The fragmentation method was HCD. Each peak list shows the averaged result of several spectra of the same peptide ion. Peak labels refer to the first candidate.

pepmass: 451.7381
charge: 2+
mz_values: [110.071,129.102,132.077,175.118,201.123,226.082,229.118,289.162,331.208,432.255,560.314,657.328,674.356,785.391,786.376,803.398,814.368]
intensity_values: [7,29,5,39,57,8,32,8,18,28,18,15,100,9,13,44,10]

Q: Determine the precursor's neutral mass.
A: 901.462 Da, obtained as 2 × (m/z − 1.00728).

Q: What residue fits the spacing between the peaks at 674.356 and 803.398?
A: Spacing 129.042 -> glutamate (E), residue mass 129.043.

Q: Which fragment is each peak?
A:
- y1 +R, 175.118
- y3 +GV, 331.208
- y4 +T, 432.255
- y5 +Q, 560.314
- y6 +N, 674.356
- y7 +E, 803.398
- b2 +VE, 229.118
- y6-NH3, 657.328
- y7-H2O, 785.391
- y7-NH3, 786.376
- a2, 201.123

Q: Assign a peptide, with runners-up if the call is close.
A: VENQTGVR
Estimated confidence: 99%